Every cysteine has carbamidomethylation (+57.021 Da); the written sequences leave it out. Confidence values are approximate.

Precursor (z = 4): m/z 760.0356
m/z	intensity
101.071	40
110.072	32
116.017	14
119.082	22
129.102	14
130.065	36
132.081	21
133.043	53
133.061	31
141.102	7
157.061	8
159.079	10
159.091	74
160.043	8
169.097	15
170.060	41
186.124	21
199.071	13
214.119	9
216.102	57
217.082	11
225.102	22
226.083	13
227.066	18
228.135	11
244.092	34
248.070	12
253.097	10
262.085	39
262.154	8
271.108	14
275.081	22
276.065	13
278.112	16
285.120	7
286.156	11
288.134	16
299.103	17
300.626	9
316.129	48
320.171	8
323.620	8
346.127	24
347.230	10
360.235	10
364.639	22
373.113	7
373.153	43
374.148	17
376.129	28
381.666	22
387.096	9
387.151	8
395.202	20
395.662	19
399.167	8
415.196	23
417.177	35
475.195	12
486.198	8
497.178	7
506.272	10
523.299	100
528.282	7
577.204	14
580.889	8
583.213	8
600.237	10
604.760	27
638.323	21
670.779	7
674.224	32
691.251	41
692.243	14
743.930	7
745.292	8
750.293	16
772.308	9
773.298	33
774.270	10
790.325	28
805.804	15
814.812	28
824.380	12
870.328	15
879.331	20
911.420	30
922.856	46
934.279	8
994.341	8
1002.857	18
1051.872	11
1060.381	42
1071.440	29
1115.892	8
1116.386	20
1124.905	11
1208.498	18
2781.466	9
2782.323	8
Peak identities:
360.235,y3 +RGK
523.299,y4 +Y
262.154,y4(2+)
638.323,y5 +D
824.380,y7 +GE
911.420,y8 +S
1071.440,y9 +C
1208.498,y10 +H
604.760,y10(2+)
750.293,y12(2+) +CM
814.812,y13(2+) +E
879.331,y14(2+) +E
922.856,y15(2+) +S
1002.857,y16(2+) +C
1060.381,y17(2+) +D
316.129,b2 +WE
417.177,b3 +T
577.204,b4 +C
691.251,b5 +N
790.325,b6 +V
129.102,y1-H2O
186.124,y2-H2O
506.272,y4-NH3
805.804,y13-H2O(2+)
870.328,y14-H2O(2+)
994.341,y16-NH3(2+)
1051.872,y17-NH3(2+)
1115.892,y18-NH3(2+)
399.167,b3-H2O
674.224,b5-NH3
772.308,b6-H2O
773.298,b6-NH3
288.134,a2
199.071,internal SE-H2O
214.119,internal NV
217.082,internal SE
228.135,internal VQ
244.092,internal QD
248.070,internal CS
262.085,internal TC
275.081,internal CN
276.065,internal DC
320.171,internal YR
346.127,internal SEE
374.148,internal CNV
376.129,internal TCN
475.195,internal TCNV
101.071,imm(Q)
110.072,imm(H)
133.043,imm(C(cam))
159.091,imm(W)
1116.386,y18-NH3(2+) isotope
Leading candidate: WETCNVQDCSEECMHCSGEDYRGK
ID confidence: 0.99
Lower-ranked matches: -
Elemental formula: C119H177N37O47S5; Calculated monoisotopic mass: 3036.1201 Da; Precursor mass error: -2.2 ppm; Share of listed intensity explained: 63%; From protein: Plasminogen (plg, A0A1S3S8H0); Protein positions: 172-195; Taxon: Salmo salar; Measured neutral mass: 3036.113 Da

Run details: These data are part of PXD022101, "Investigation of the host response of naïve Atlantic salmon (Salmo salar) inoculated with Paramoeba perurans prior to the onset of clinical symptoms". The sample originates from Salmo salar. Experimental condition: material: blood serum. Proteolysis was carried out with trypsin. Which instrument and fragmentation? Q Exactive and HCD.